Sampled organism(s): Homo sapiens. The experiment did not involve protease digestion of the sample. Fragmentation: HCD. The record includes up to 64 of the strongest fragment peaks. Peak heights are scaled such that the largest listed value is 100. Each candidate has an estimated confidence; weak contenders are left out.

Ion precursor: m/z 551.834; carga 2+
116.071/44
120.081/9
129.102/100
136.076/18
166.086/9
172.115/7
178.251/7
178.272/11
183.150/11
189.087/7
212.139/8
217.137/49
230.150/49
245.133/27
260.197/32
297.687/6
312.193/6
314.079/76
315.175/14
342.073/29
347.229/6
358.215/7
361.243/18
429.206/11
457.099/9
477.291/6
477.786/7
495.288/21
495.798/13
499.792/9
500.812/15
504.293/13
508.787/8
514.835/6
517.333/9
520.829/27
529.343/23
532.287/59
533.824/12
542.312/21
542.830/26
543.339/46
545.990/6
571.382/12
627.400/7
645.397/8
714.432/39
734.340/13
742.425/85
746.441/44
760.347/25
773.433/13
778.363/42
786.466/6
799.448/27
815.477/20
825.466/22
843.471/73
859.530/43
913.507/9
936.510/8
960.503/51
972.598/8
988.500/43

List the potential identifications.
DRFIPITKL (98%)

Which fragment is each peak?
y2 = 260.197 | y3 = 361.243 | y5 = 571.382 | b4 = 532.287 | b5++ = 315.175 | b6 = 742.425 | b7 = 843.471 | b7-H2O = 825.466 | a4 = 504.293 | a6 = 714.432 | a7 = 815.477 | precursor-H2O++ = 542.830 | int. PIT = 312.193 | int. FIP = 358.215 | F immonium = 120.081

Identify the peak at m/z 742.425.
The peak at m/z 742.425 belongs to b6, i.e. the first 6 residues (DRFIPI), charge 1+.

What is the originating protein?
Protein YIF1B (YIF1B, Q5BJH7), residues 101 to 109.